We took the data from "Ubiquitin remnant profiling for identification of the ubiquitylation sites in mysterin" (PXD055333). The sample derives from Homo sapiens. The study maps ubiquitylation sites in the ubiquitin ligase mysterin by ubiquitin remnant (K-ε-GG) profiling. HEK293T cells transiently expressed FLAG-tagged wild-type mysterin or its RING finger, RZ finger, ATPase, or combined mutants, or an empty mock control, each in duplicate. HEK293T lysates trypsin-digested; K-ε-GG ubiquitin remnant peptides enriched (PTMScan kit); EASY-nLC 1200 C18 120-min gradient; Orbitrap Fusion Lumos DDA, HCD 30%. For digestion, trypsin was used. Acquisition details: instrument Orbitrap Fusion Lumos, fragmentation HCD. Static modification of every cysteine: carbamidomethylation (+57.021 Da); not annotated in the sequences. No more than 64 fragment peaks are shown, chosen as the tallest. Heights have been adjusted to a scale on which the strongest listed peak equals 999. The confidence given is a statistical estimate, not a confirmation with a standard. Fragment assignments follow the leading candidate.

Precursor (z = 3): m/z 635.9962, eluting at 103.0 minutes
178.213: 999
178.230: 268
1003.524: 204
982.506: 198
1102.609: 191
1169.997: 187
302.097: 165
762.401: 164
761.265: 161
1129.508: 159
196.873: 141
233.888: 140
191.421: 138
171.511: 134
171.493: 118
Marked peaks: y5 at 762.401, y7 at 1003.524, y8 at 1102.609, b3 at 302.097
Leading candidate: DGELFEIVIQK(+114.04)MVDR (90%)
Mods: a diglycine remnant of ubiquitin on K11; Formula: C83H136N22O27S; Theoretical neutral mass: 1904.9666 Da; Error: +0.1 ppm; Share of listed intensity explained: 21%; Backbone bonds with an ion: 4 of 14; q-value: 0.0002; Source protein: Neuralized-like protein 4 (NEURL4, Q96JN8); Position in protein: 758-772; Order taken from the database: D1-E3, L4-I7, I9-Q10, K11-R15